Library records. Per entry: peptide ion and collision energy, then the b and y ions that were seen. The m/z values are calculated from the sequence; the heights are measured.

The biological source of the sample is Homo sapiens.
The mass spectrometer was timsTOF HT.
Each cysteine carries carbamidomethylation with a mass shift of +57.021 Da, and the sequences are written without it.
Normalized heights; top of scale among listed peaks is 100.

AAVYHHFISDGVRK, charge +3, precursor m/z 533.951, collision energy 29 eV
1) [661.363] 100 = y6
2) [921.515] 69 = y8
3) [774.447] 67 = y7
4) [459.304] 59 = y4
5) [1058.574] 57 = y9
6) [729.386] 54 = y12²⁺
7) [598.320] 35 = y10²⁺
8) [679.331] 33 = b6
9) [764.905] 32 = y13²⁺
10) [387.727] 24 = y7²⁺
11) [574.331] 24 = y5
12) [529.791] 23 = y9²⁺
13) [826.399] 20 = b7
14) [679.852] 19 = y11²⁺
15) [413.703] 16 = b7²⁺
16) [542.272] 16 = b5
17) [331.185] 14 = y6²⁺
18) [571.275] 14 = b10²⁺
19) [303.214] 11 = y2
20) [461.261] 11 = y8²⁺
21) [230.156] 10 = y4²⁺
22) [242.150] 10 = b3
23) [402.282] 10 = y3
24) [340.169] 9 = b6²⁺
25) [939.484] 9 = b8
26) [513.761] 8 = b9²⁺
27) [1195.633] 6 = y10
28) [727.370] 5 = b13²⁺
29) [405.213] 4 = b4
30) [1141.542] 4 = b10
31) [649.320] 3 = b12²⁺

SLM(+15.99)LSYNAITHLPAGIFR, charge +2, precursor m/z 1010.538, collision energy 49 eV
1) [1011.573] 100 = y9
2) [1124.657] 94 = y10
3) [773.467] 93 = y7
4) [910.526] 86 = y8
5) [348.159] 78 = b3
6) [660.383] 73 = y6
7) [825.381] 70 = b7
8) [896.418] 51 = b8
9) [322.187] 49 = y2
10) [1247.609] 48 = b11
11) [492.293] 47 = y4
12) [1672.917] 47 = y15
13) [1309.738] 43 = y12
14) [1472.801] 40 = y13
15) [548.275] 39 = b5
16) [1195.695] 29 = y11

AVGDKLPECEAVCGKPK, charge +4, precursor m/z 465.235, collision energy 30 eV
1) [589.313] 100 = y5
2) [688.381] 40 = y6
3) [759.418] 39 = y7
4) [244.166] 37 = y2
5) [1177.534] 35 = y10
6) [810.436] 34 = b8
7) [584.340] 29 = b6
8) [1048.491] 19 = y9

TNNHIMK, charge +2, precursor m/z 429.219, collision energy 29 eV
1) [467.200] 100 = b4
2) [756.382] 79 = y6
3) [642.339] 67 = y5
4) [580.284] 55 = b5
5) [330.141] 30 = b3
6) [528.296] 30 = y4
7) [391.237] 28 = y3
8) [278.153] 22 = y2
9) [711.324] 17 = b6

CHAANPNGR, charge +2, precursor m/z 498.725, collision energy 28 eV
1) [699.353] 100 = y7
2) [628.316] 34 = y6
3) [443.236] 31 = y4
4) [298.097] 30 = b2
5) [557.279] 25 = y5
6) [369.134] 15 = b3
7) [440.171] 9 = b4
8) [554.214] 9 = b5
9) [765.310] 5 = b7
10) [346.183] 4 = y3
11) [836.412] 3 = y8
12) [822.331] 3 = b8
13) [651.267] 3 = b6

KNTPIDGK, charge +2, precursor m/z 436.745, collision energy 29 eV
1) [669.357] 100 = b6
2) [630.346] 88 = y6
3) [319.161] 73 = y3
4) [554.330] 72 = b5
5) [744.389] 72 = y7
6) [529.298] 68 = y5
7) [344.193] 64 = b3
8) [726.378] 48 = b7
9) [432.245] 44 = y4
10) [243.145] 36 = b2